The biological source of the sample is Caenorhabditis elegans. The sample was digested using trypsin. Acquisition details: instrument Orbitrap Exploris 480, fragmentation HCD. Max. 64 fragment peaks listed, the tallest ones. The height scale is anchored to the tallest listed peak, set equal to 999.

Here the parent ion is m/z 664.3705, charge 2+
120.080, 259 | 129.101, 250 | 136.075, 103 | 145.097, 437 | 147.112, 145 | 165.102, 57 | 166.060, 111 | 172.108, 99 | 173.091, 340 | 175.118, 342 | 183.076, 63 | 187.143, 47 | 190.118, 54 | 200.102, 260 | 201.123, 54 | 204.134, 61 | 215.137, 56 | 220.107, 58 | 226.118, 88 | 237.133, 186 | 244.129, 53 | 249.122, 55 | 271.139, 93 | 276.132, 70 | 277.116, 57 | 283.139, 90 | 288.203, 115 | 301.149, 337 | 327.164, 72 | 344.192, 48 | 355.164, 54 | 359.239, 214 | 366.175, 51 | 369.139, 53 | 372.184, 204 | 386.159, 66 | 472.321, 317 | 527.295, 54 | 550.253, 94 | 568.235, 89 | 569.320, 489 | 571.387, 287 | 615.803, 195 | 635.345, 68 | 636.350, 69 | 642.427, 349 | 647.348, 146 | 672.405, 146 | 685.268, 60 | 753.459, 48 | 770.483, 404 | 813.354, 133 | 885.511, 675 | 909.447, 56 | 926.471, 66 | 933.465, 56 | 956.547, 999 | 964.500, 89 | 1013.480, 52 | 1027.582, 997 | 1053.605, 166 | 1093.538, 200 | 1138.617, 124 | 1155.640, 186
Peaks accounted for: {"a2": 145.097, "internal AQ-28": 172.108, "b2": 173.091, "y1": 175.118, "internal AQ": 200.102, "internal AQA": 271.139, "b3-18": 283.139, "y2": 288.203, "b3": 301.149, "a4": 344.192, "y3": 359.239, "b4": 372.184, "y4": 472.321, "y11-18^2": 569.320, "y5": 571.387, "y6": 642.427, "y7-17": 753.459, "y7": 770.483, "y8": 885.511, "y9": 956.547, "y10": 1027.582, "y11-17": 1138.617, "y11": 1155.640}
Peptide: TAQAADQAVLAIR
P(correct): 0.99
Also possible: nothing close
Monoisotopic mass: 1326.7256 Da
Error: +0.7 ppm
Bonds covered: 11 of 12
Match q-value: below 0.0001
Neutral mass: 1326.726 Da